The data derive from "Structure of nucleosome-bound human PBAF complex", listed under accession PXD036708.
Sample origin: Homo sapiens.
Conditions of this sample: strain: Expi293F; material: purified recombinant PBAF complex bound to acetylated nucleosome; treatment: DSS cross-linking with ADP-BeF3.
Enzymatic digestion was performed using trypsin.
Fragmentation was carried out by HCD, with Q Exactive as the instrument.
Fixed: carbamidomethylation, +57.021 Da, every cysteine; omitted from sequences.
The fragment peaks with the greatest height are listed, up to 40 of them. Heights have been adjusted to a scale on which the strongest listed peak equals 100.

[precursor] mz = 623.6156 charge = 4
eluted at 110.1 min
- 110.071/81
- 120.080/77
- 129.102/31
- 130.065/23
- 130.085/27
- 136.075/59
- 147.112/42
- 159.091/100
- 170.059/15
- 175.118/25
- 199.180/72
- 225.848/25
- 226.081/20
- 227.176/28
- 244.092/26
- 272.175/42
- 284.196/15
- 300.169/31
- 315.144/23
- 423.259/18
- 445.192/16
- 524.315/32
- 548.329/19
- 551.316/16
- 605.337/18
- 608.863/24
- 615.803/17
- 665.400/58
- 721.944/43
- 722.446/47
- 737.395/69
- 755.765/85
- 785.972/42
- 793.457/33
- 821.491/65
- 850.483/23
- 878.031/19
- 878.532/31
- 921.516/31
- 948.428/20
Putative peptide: LLGIHTQTRPVIIQALWQYIK (0.99)
Formula: C118H191N31O28 | Theoretical neutral mass: 2490.4475 Da | Matched intensity: 80% | Bond coverage: 12 of 20 | Organism: Homo sapiens
Annotated peaks: 110.071 -> immonium H, 129.102 -> y1-18, 130.085 -> y1-17, 136.075 -> immonium Y, 147.112 -> y1, 159.091 -> immonium W, 199.180 -> a2, 227.176 -> b2, 272.175 -> int(LW-28), 284.196 -> b3, 300.169 -> int(LW), 315.144 -> int(WQ), 423.259 -> y3, 524.315 -> b14^3+, 551.316 -> y4, 608.863 -> b11^2+, 665.400 -> b12^2+, 721.944 -> b13^2+, 722.446 -> b13^2+ isotope, 737.395 -> y5, 755.765 -> y19^3+, 785.972 -> b14^2+, 793.457 -> y20^3+, 821.491 -> b15^2+, 850.483 -> y6, 878.031 -> b16^2+, 878.532 -> b16^2+ isotope, 921.516 -> y7